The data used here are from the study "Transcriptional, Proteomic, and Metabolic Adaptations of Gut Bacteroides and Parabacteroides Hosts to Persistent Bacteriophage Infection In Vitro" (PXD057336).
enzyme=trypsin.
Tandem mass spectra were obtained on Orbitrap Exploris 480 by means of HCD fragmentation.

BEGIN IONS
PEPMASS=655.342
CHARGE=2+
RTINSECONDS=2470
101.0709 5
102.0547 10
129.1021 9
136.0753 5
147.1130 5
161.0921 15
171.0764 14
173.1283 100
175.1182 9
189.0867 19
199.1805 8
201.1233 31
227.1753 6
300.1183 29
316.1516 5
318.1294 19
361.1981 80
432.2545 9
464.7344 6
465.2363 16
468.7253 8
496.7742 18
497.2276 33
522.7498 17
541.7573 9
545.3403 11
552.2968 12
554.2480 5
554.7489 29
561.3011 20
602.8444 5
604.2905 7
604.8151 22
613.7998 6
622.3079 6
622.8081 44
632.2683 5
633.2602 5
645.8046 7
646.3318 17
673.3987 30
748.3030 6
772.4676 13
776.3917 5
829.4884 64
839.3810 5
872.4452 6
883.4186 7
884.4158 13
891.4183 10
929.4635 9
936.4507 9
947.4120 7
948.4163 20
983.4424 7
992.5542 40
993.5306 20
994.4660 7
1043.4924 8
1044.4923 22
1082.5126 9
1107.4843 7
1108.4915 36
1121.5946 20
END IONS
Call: TSEYGVQLREK - 99%
Calculated monoisotopic mass: 1308.6674 Da
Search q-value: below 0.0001
Precursor neutral mass: 1308.669 Da
Fragment assignments: 147.1130 y1; 432.2545 y3; 545.3403 y4; 673.3987 y5; 772.4676 y6; 829.4884 y7; 992.5542 y8; 496.7742 y8^2; 1121.5946 y9; 561.3011 y9^2; 604.8151 y10^2; 189.0867 b2; 318.1294 b3; 129.1021 y1-H2O; 552.2968 y9-H2O^2; 171.0764 b2-H2O; 300.1183 b3-H2O; 161.0921 a2; 646.3318 p-H2O^2; 101.0709 imm. Q; 102.0547 imm. E; 136.0753 imm. Y